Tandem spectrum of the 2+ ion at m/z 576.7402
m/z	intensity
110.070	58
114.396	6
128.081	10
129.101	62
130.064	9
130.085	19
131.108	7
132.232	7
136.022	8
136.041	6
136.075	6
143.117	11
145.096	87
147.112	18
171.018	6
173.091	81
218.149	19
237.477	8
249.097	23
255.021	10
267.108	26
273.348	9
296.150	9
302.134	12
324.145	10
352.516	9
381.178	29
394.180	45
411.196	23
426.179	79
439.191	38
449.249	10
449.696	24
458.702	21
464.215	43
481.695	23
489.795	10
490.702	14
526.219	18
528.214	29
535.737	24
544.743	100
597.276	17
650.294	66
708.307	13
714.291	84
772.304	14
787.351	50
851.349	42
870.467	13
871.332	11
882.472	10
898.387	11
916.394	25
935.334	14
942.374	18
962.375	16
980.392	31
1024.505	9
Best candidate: TAEHWM[Oxidation]M[Dioxidation]AK
How sure: 80%
Alternatives: TAEHW[Oxidation]MM[Dioxidation]AK (5%)
Positional isomers that this scan does not fully resolve.
Protein: NADAR domain-containing protein (Fjoh_0750, A5FLX8) | Residues: 50-58
Fragment ions (best match):
110.07 → Imm-H
129.10 → y1-H2O
130.09 → y1-NH3
145.10 → a2
147.11 → y1
173.09 → b2
218.15 → y2
249.10 → EH-H2O internal
267.11 → EH internal
296.15 → HW-CO internal
302.13 → b3
324.15 → HW internal
381.18 → y3
394.18 → y6-CH4SO++
411.20 → a4
426.18 → y6++
439.19 → b4
458.70 → y7-CH4SO++
464.22 → y4-CH4SO
481.70 → y7-H2O++
490.70 → y7++
526.22 → y8++
528.21 → y4
544.74 → p-CH4SO++
650.29 → y5-CH4SO
708.31 → b6-CH4SO
714.29 → y5
772.30 → b6
787.35 → y6-CH4SO
851.35 → y6
871.33 → b7-CH4SO
916.39 → y7-CH4SO
935.33 → b7
942.37 → b8-CH4SO
962.38 → y7-H2O
980.39 → y7

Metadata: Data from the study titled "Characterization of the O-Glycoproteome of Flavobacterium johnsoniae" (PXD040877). Sample organism: Flavobacterium johnsoniae UW101. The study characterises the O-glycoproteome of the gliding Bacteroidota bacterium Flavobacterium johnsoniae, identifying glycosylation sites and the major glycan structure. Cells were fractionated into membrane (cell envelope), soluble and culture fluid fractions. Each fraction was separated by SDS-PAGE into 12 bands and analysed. Experimental condition: strain: UW101; material: soluble fraction; extract: SDS-PAGE gel bands, trypsin digest. Cleavage enzyme: trypsin. Run on Orbitrap Fusion Lumos.